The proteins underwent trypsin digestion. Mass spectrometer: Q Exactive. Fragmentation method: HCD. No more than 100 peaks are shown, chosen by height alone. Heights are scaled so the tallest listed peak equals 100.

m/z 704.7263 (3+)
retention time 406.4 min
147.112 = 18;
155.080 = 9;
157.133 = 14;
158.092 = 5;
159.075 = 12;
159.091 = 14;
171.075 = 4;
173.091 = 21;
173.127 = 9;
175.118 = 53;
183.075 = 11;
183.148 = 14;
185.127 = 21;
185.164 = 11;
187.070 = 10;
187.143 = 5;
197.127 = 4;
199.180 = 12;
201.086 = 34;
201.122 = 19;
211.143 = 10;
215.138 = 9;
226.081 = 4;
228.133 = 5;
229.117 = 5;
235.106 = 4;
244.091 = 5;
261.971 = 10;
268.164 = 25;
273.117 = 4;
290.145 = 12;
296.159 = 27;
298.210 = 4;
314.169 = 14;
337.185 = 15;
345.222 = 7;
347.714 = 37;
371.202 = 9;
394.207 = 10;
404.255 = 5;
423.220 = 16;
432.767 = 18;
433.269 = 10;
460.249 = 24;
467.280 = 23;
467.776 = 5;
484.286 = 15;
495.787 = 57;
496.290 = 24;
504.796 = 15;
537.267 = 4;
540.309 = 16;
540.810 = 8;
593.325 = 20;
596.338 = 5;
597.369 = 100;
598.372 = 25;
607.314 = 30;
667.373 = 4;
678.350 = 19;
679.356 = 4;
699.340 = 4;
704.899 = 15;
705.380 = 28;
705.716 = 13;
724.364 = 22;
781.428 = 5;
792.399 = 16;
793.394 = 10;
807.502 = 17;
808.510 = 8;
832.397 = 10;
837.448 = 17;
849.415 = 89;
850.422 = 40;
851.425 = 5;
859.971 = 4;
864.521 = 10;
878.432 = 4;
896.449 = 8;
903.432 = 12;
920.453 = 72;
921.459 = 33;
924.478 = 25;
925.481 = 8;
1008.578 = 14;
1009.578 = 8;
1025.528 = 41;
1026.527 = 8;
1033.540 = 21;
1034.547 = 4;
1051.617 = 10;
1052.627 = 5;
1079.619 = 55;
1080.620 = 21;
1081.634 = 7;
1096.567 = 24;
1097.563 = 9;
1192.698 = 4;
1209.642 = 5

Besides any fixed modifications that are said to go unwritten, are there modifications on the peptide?
No, none.

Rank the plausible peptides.
RVDILPLGSGALAGNAFGIDR
Estimated confidence: 0.99
Not ruled out: none close

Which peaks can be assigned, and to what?
157.133 internal-AL-CO; 158.092 y1-NH3; 175.118 y1; 183.148 internal-LP-CO; 185.127 internal-AL; 201.122 internal-DI-CO; 211.143 internal-LP; 229.117 internal-DI; 268.164 internal-PLG; 273.117 y2-NH3; 290.145 y2; 347.714 b6²⁺; 371.202 b3; 404.255 b7²⁺; 432.767 b8²⁺; 433.269 b8²⁺ iso1; 460.249 y4; 467.280 b9-H2O²⁺; 467.776 b9-NH3²⁺; 484.286 b4; 495.787 b10-H2O²⁺; 496.290 b10-H2O²⁺ iso1; 504.796 b10²⁺; 540.309 b11²⁺; 540.810 b11²⁺ iso1; 597.369 b5; 598.372 b5 iso1; 607.314 y5; 678.350 y6; 679.356 y6 iso1; 792.399 y7; 807.502 b7; 808.510 b7 iso1; 832.397 y8-NH3; 849.415 y8; 850.422 y8 iso1; 851.425 y8 iso2; 864.521 b8; 903.432 y9-NH3; 920.453 y9; 921.459 y9 iso1; 1008.578 b10; 1009.578 b10 iso1; 1033.540 y10; 1034.547 y10 iso1; 1051.617 a11; 1052.627 a11 iso1; 1079.619 b11; 1080.620 b11 iso1; 1192.698 b12

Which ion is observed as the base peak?
It is b5 at m/z 597.369: the first 5 residues (RVDIL), charge 1+.

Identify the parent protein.
Argininosuccinate lyase (TRIADDRAFT_30108, B3S676, Trichoplax adhaerens), residues 190 to 210.

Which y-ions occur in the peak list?
y1, y2, y4, y5, y6, y7, y8, y9 and y10.